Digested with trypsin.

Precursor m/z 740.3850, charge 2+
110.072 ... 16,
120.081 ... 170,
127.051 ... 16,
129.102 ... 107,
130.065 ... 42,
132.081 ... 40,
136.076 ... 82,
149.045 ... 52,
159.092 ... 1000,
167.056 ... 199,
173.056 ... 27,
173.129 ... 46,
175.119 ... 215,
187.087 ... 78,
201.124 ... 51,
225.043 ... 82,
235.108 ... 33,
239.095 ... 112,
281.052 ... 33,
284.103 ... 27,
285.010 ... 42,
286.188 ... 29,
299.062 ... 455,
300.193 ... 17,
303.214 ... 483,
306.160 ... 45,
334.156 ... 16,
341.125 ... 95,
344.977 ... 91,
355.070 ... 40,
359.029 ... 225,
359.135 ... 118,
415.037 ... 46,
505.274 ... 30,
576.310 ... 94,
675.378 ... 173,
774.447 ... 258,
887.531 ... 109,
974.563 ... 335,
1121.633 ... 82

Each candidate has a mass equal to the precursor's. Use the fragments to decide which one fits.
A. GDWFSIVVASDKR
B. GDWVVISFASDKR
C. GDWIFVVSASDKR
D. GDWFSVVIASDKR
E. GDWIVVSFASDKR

The answer is A.

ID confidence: 99%
Peak annotations:
120.081,imm. F
159.092,imm. W
173.056,b_2
173.129,int. SI-28
175.119,y_1
201.124,int. SI
235.108,int. FS
286.188,y_2-17
300.193,int. SIV
303.214,y_2
306.160,int. WF-28
334.156,int. WF
341.125,b_3-18
359.135,b_3
505.274,y_4
576.310,y_5
675.378,y_6
774.447,y_7
887.531,y_8
974.563,y_9
1121.633,y_10